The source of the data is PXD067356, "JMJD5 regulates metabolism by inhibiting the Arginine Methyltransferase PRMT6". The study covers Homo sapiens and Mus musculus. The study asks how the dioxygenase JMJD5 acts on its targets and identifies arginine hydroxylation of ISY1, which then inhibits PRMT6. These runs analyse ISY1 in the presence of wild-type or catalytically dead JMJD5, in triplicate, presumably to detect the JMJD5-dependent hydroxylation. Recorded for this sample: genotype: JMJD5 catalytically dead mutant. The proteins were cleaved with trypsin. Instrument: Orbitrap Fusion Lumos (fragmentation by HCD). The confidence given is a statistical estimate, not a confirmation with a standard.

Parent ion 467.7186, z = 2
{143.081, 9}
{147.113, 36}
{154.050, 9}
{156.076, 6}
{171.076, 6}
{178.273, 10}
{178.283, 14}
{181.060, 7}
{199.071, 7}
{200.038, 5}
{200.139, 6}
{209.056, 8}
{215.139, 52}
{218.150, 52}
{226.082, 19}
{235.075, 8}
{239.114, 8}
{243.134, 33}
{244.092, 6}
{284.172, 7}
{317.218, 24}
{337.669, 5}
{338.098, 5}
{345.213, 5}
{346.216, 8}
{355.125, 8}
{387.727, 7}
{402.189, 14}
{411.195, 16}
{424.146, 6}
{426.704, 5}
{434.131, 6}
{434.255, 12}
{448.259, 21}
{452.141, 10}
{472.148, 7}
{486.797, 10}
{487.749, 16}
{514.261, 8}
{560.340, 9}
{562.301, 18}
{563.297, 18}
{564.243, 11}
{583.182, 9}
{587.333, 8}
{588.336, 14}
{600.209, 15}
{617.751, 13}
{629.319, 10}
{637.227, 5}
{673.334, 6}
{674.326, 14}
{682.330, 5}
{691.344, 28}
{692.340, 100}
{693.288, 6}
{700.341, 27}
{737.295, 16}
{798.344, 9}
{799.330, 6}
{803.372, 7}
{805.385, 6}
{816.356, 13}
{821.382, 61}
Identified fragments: y1 at 147.11; y2 at 218.15; y3 at 317.22; y4 at 448.26; y5 at 562.30; y6 at 691.34; y7 at 805.39; b2 at 244.09; y2-H2O at 200.14; y6-H2O at 673.33; b2-H2O at 226.08; b3-H2O at 355.13; b5-H2O at 600.21
Possible sequences:
1. ENENMVAK (0.99)
Calculated monoisotopic mass: 933.4226 Da
Mass error: +0.1 ppm
Protein match: TATA element modulatory factor (TMF1, P82094)
Protein's organism: Homo sapiens
Observed mass: 933.423 Da
Residues whose order the peaks leave open: none